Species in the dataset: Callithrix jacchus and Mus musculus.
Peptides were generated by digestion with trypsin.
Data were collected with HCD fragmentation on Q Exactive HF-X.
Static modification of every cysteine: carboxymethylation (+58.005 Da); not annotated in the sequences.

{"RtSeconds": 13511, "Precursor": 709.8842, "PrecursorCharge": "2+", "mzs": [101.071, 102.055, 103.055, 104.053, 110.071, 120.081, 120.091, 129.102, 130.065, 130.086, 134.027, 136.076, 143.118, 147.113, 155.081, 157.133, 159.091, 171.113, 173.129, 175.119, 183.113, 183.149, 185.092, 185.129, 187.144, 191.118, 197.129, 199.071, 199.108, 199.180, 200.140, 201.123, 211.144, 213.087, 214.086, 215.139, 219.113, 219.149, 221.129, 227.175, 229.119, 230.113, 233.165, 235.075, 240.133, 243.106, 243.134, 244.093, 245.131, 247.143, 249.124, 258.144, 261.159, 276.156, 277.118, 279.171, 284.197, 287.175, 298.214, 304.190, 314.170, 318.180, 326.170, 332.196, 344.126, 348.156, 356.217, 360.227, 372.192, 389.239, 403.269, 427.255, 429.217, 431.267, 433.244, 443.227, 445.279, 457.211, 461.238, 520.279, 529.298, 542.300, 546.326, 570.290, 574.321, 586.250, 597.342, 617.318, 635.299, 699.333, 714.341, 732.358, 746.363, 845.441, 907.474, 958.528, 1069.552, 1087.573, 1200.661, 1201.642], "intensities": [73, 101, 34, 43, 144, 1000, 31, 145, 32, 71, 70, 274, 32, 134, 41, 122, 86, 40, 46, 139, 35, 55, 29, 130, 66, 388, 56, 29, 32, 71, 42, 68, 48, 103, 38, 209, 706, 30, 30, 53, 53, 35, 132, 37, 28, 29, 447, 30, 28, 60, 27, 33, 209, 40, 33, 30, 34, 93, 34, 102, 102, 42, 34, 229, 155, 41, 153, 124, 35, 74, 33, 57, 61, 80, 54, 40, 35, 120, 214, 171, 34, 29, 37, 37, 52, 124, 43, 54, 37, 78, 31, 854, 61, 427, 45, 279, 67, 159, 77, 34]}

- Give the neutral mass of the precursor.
  Neutral mass = 2 × (m/z − 1.00728) = 1417.754 Da.

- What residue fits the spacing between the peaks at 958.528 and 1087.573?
  Gap 129.045: glutamate (E), residue mass 129.043.

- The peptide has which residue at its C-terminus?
  Lysine, symbol K.

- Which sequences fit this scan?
  FALEILPDMLEK
Probability: 99%

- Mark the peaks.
  102.055 = immonium E; 104.053 = immonium M; 120.081 = immonium F; 129.102 = y1-H2O; 130.086 = y1-NH3; 147.113 = y1; 157.133 = internal AL-CO; 183.149 = internal LP-CO; 185.092 = internal PD-CO; 185.129 = internal AL; 191.118 = a2; 199.180 = internal IL-CO; 211.144 = internal LP; 213.087 = internal PD; 215.139 = internal LE-CO; 219.113 = b2; 227.175 = internal IL; 243.134 = internal LE; 245.131 = internal ML; 258.144 = y2-H2O; 276.156 = y2; 314.170 = internal ALE; 326.170 = internal LPD; 332.196 = b3; 344.126 = internal PDM; 356.217 = internal LEI; 389.239 = y3; 427.255 = internal ALEI; 433.244 = a4; 443.227 = b4-H2O; 457.211 = internal LPDM; 461.238 = b4; 520.279 = y4; 546.326 = a5; 574.321 = b5; 586.250 = internal PDMLE; 635.299 = y5; 714.341 = y6-H2O; 732.358 = y6; 845.441 = y7; 958.528 = y8; 1069.552 = y9-H2O; 1087.573 = y9; 1200.661 = y10

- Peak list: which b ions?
  b2, b3, b4 and b5.

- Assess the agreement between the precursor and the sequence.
  The m/z calculates to 709.8836, so the error is +0.8 ppm.

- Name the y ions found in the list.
  y1, y2, y3, y4, y5, y6, y7, y8, y9 and y10.

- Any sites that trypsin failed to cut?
  No missed cleavages.